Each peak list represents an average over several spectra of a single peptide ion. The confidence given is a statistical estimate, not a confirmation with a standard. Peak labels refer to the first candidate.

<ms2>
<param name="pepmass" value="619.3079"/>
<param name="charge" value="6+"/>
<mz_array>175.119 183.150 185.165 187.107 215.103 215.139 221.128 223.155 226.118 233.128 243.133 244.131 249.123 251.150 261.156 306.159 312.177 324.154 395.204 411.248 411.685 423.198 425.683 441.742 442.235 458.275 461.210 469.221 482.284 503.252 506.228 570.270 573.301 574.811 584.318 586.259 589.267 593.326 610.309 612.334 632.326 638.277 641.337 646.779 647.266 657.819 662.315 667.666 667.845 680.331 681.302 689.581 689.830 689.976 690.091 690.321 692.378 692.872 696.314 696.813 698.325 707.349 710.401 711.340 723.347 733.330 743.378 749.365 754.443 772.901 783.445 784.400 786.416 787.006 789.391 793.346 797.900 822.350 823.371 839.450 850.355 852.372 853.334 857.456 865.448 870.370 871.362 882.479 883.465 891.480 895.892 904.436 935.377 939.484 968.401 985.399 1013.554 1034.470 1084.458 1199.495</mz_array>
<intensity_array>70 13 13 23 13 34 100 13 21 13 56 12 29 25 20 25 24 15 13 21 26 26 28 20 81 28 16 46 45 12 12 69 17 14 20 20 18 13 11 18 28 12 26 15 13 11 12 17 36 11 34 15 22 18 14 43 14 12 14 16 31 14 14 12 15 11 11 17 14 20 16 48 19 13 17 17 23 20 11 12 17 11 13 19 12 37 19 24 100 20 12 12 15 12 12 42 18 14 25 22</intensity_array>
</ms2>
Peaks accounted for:
175.119	y1
312.177	y2
411.248	y3
482.284	y4
306.159	y5^2
710.401	y6
857.456	y7
1013.554	y9
772.901	y14^2
850.355	b9
425.683	b9^2
662.315	b13^2
1034.470	b20^2
689.976	b20^3
233.128	y4-NH3^2
593.326	y5-H2O
692.378	y6-H2O
839.450	y7-H2O
939.484	y8-NH3
638.277	b7-H2O
904.436	b18-NH3^2
690.321	b20^3 isotope
Peptide call: AGFGHGEGHVFNLGHGIHQDVPPEHAGVFVEAVHR
Probability correct: 90%
Calculated mass: 3709.8039 Da; Intensity explained: 21%; Species: Escherichia coli; Order not fixed by the main ion series: A1-H9, V10-L13, G14-D20, P22-A26, G27-V28

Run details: Material from Escherichia coli was analysed. Peptides were fragmented with HCD.